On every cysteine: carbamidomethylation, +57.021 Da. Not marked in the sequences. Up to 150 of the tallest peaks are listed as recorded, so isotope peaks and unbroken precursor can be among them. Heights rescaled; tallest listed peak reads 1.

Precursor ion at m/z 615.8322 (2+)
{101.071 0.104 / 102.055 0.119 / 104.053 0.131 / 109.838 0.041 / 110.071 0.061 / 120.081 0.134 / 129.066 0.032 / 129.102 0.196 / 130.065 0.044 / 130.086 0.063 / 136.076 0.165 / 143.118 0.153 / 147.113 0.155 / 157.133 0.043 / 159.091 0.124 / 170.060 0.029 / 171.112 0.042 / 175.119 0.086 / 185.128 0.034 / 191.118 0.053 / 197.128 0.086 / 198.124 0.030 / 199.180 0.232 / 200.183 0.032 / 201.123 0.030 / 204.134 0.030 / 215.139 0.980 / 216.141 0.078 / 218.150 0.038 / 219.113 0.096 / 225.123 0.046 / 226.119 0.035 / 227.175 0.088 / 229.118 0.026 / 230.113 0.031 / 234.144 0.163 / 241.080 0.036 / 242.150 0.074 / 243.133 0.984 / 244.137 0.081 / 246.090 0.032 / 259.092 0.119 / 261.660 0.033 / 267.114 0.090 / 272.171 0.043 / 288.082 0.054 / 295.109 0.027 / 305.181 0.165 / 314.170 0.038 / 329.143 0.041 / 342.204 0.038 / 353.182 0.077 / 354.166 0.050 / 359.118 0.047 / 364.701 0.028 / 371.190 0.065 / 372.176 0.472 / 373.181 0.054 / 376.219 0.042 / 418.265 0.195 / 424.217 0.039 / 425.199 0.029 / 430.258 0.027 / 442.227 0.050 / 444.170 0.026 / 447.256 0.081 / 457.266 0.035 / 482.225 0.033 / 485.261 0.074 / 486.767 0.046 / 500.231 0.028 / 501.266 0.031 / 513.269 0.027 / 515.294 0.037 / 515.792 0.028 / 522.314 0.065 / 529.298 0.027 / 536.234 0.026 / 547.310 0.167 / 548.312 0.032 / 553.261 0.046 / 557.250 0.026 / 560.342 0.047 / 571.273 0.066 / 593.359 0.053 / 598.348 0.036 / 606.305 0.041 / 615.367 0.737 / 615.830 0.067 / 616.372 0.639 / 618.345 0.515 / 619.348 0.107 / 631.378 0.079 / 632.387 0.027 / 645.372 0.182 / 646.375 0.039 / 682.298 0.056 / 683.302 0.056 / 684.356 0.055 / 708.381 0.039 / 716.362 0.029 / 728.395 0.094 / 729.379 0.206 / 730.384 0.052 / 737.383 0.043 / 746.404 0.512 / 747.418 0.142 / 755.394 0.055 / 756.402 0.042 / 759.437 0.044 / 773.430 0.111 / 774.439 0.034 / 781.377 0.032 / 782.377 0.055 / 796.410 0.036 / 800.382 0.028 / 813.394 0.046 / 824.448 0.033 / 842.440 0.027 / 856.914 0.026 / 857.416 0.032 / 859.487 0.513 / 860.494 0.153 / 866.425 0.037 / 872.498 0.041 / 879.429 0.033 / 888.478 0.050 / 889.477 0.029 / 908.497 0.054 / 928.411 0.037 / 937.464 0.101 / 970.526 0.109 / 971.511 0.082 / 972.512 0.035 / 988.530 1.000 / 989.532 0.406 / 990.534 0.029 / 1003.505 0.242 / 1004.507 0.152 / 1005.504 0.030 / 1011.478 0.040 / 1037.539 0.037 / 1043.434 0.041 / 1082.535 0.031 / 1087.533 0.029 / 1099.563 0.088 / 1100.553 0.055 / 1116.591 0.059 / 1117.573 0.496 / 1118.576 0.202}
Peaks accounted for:
* 147.113 = y1
* 234.144 = y2
* 305.181 = y3
* 418.265 = y4
* 547.310 = y5
* 618.345 = y6
* 746.404 = y7
* 859.487 = y8
* 988.530 = y9
* 1117.573 = y10
* 243.133 = b2
* 372.176 = b3
* 485.261 = b4
* 684.356 = b6
* 813.394 = b7
* 129.102 = y1-18
* 130.086 = y1-17
* 529.298 = y5-18
* 728.395 = y7-18
* 729.379 = y7-17
* 364.701 = y7-18^2
* 970.526 = y9-18
* 971.511 = y9-17
* 1099.563 = y10-18
* 1100.553 = y10-17
* 225.123 = b2-18
* 354.166 = b3-18
* 215.139 = a2
* 457.266 = a4
* 615.830 = prec^2
* 157.133 = internal LA-28
* 185.128 = internal LA
* 241.080 = internal EE-18
* 242.150 = internal LQ
* 259.092 = internal EE
* 314.170 = internal AEL
* 329.143 = internal QAE
* 353.182 = internal ELQ-18
* 371.190 = internal ELQ
* 442.227 = internal ELQA
* 500.231 = internal EELQ
* 101.071 = Q immonium
* 102.055 = E immonium
* 216.141 = a2+i
* 244.137 = b2+i
* 373.181 = b3+i
* 548.312 = y5+i
* 619.348 = y6+i
* 730.384 = y7-17+i
* 860.494 = y8+i
* 972.512 = y9-17+i
* 989.532 = y9+i
* 990.534 = y9+2i
* 1118.576 = y10+i
Proposed peptide: IEELQAELASK
Probability: 0.99
Modifications: none | Formula: C53H91N13O20 | Theoretical neutral mass: 1229.6503 Da | Error: -0.4 ppm | Bond coverage: 10 of 10
Further peaks fit a co-eluting peptide: ILDEQAIAGATK [z=2] - b2 227.175, b3 342.204, y4 376.219, y5 447.256, y6 560.342, y7 631.378, y8 759.437, y9 888.478, y10 1003.505, y11 1116.591

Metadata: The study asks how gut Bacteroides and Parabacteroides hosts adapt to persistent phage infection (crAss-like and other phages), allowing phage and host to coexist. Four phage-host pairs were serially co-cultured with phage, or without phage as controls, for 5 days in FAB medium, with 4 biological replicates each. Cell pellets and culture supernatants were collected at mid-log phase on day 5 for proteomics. The digest was prepared with trypsin. The instrument in this experiment was Orbitrap Exploris 480; ions were fragmented by HCD.